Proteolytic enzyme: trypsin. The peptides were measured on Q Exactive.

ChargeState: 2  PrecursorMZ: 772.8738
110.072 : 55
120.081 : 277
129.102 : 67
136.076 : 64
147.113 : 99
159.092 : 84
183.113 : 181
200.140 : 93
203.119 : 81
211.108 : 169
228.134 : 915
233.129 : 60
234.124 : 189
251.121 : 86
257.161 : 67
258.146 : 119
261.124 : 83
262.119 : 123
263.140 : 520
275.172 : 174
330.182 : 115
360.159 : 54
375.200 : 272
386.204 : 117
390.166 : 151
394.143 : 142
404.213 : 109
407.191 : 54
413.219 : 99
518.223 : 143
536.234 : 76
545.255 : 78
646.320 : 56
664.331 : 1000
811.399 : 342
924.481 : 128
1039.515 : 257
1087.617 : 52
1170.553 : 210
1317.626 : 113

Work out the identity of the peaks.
{"y1 +K": 147.113, "y2 +Q": 275.172, "y3 +E": 404.213, "y5 +PY": 664.331, "y6 +F": 811.399, "y7 +L": 924.481, "y8 +D": 1039.515, "y9 +M": 1170.553, "y10 +F": 1317.626, "b2 +IN": 228.134, "b3 +F": 375.200, "y1-H2O": 129.102, "y2-H2O": 257.161, "y2-NH3": 258.146, "y3-H2O": 386.204, "y5-H2O": 646.320, "b2-NH3": 211.108, "a2": 200.140, "int. PY-CO": 233.129, "int. NF-CO": 234.124, "int. PY": 261.124, "int. NF": 262.119, "int. MDL": 360.159, "int. PYE": 390.166, "int. FMD": 394.143, "int. PYEQ": 518.223, "immonium F": 120.081, "immonium Y": 136.076}

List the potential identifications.
INFMDLFPYEQK (0.99)

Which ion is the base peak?
The identity of the m/z 664.331 peak is y5: the last 5 residues (PYEQK), charge 1+.

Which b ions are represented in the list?
b2 and b3.

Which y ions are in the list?
y1, y2, y3, y5, y6, y7, y8, y9 and y10.